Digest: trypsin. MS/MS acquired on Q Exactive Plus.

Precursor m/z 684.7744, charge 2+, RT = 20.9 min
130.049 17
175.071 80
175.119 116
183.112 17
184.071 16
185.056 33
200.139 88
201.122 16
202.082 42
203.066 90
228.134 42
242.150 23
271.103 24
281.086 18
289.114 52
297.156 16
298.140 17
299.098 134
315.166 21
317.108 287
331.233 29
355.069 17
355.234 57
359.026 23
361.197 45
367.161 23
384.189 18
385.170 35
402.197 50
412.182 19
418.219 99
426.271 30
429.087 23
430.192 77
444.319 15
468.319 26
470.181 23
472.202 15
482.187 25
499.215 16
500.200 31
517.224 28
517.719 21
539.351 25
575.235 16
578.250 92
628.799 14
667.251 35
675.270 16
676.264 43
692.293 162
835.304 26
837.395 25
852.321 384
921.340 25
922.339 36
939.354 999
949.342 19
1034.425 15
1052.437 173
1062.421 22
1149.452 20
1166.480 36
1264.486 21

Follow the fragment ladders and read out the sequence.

The precursor has m/z 684.7744 and charge 2+, which gives a neutral mass of 1367.534 Da.

y series, C-terminal residue first, counted from water plus a proton (19.018):
y1 175.119: +156.101 = R
y2 361.197: +186.078 = W
y3 418.219: +57.022 = G
y4 578.250: +160.031 = C(+57.02)
y5 692.293: +114.043 = N
y6 852.321: +160.028 = C(+57.02)
y7 939.354: +87.033 = S
y8 1052.437: +113.083 = L/I
y9 1166.480: +114.043 = N
The gap from the last y ion to the whole peptide (MH+) is 202.06, which corresponds to a gap that fits A + M, or D + S (order open)

b ladder, starting at 1.007 for a proton, read from the N-terminus:
b2 203.066: +202.059 = a gap that fits A + M, or D + S (order open)
b3 317.108: +114.042 = N
b4 430.192: +113.084 = L/I
b5 517.224: +87.032 = S

So far the sequence reads <202.059>NLSC(+57.02)NC(+57.02)GWR, with masses in place of the unread parts. Any L could be I.

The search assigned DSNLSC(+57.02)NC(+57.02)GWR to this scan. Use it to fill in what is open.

202.059 = DS (calculated 202.059)
Whole peptide: calculated 1367.535 Da, measured 1367.534.

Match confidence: 99%
Explained peaks: a2 175.071, y1 175.119, LS-H2O internal 183.112, SN-H2O internal 184.071, b2-H2O 185.056, NL-CO internal 200.139, LS internal 201.122, SN internal 202.082, b2 203.066, NL internal 228.134, a3 289.114, SNL-H2O internal 297.156, b3-H2O 299.098, SNL internal 315.166, b3 317.108, y2 361.197, a4 402.197, b4-H2O 412.182, y3 418.219, b4 430.192, y7^2+ 470.181, b5-H2O 499.215, b5-NH3 500.200, b5 517.224, y8-H2O^2+ 517.719, y9-NH3^2+ 575.235, y4 578.250, y5-NH3 675.270, parent-NH3^2+ 676.264, y5 692.293, y6-NH3 835.304, y6 852.321, y7-H2O 921.340, y7 939.354, y8-H2O 1034.425, y8 1052.437, y9-NH3 1149.452, y9 1166.480